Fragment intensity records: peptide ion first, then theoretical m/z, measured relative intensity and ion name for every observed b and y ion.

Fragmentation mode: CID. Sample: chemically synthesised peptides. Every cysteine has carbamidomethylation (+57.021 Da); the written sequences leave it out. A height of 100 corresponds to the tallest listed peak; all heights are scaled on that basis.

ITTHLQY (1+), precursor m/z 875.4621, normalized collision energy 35
423.224 / 2% <y(3)>
453.246 / 35% <b(4)>
560.283 / 17% <y(4)>
566.330 / 86% <b(5)>
661.330 / 22% <y(5)>
694.388 / 100% <b(6)>
762.378 / 4% <y(6)>

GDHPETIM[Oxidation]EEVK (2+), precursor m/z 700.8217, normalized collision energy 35
246.181 / 9% <y(2)>
310.115 / 26% <b(3)>
375.224 / 2% <y(3)>
504.266 / 2% <y(4)>
536.210 / 3% <b(5)>
546.268 / 20% <y(9)^2>
578.235 / 3% <b(10)^2>
614.798 / 54% <y(10)^2>
627.769 / 1% <b(11)^2>
637.258 / 4% <b(6)>
651.302 / 10% <y(5)>
672.311 / 1% <y(11)^2>
750.342 / 4% <b(7)>
764.386 / 4% <y(6)>
865.434 / 8% <y(7)>
897.377 / 4% <b(8)>
994.476 / 8% <y(8)>
1026.420 / 3% <b(9)>
1091.529 / 100% <y(9)>
1155.462 / 18% <b(10)>
1254.531 / 10% <b(11)>

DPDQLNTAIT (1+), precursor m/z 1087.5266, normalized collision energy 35
456.173 / 1% <b(4)>
569.257 / 5% <b(5)>
683.299 / 4% <b(6)>
784.347 / 10% <b(7)>
855.384 / 43% <b(8)>
968.468 / 100% <b(9)>
972.500 / 2% <y(9)>

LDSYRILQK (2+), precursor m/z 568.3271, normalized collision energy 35
229.118 / 4% <b(2)>
275.171 / 3% <y(2)>
316.150 / 2% <b(3)>
374.703 / 1% <b(6)^2>
388.255 / 3% <y(3)>
410.756 / 1% <y(6)^2>
431.245 / 3% <b(7)^2>
454.272 / 100% <y(7)^2>
479.214 / 7% <b(4)>
495.274 / 3% <b(8)^2>
501.340 / 3% <y(4)>
511.785 / 53% <y(8)^2>
635.315 / 6% <b(5)>
657.441 / 4% <y(5)>
748.399 / 7% <b(6)>
820.504 / 3% <y(6)>
861.483 / 24% <b(7)>
907.536 / 8% <y(7)>
989.541 / 24% <b(8)>
1022.563 / 4% <y(8)>

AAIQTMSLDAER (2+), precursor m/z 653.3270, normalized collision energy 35
256.166 / 2% <b(3)>
304.162 / 20% <y(2)>
375.199 / 52% <y(3)>
384.224 / 5% <b(4)>
490.226 / 100% <y(4)>
582.290 / 61% <y(10)^2>
603.310 / 70% <y(5)>
616.312 / 5% <b(6)>
617.808 / 9% <y(11)^2>
703.344 / 23% <b(7)>
816.428 / 32% <b(8)>
931.455 / 41% <b(9)>
1002.492 / 18% <b(10)>
1131.535 / 25% <b(11)>
1163.573 / 9% <y(10)>

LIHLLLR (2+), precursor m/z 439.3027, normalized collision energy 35
175.119 / 2% <y(1)>
227.175 / 3% <b(2)>
288.203 / 3% <y(2)>
326.219 / 100% <y(5)^2>
364.234 / 12% <b(3)>
382.761 / 5% <y(6)^2>
401.287 / 9% <y(3)>
477.318 / 4% <b(4)>
514.371 / 17% <y(4)>
590.402 / 2% <b(5)>
651.430 / 21% <y(5)>
703.487 / 2% <b(6)>

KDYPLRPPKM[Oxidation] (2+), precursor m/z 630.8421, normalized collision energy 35
244.129 / 14% <b(2)>
294.148 / 3% <y(2)>
379.223 / 2% <y(6)^2>
391.201 / 5% <y(3)>
407.193 / 29% <b(3)>
427.749 / 24% <y(7)^2>
484.272 / 3% <b(8)^2>
488.254 / 41% <y(4)>
504.245 / 2% <b(4)>
509.281 / 38% <y(8)^2>
548.319 / 48% <b(9)^2>
566.795 / 41% <y(9)^2>
617.329 / 8% <b(5)>
644.355 / 13% <y(5)>
757.439 / 14% <y(6)>
773.430 / 40% <b(6)>
854.492 / 100% <y(7)>
870.483 / 3% <b(7)>
967.536 / 13% <b(8)>
1017.555 / 49% <y(8)>
1095.631 / 11% <b(9)>
1132.582 / 33% <y(9)>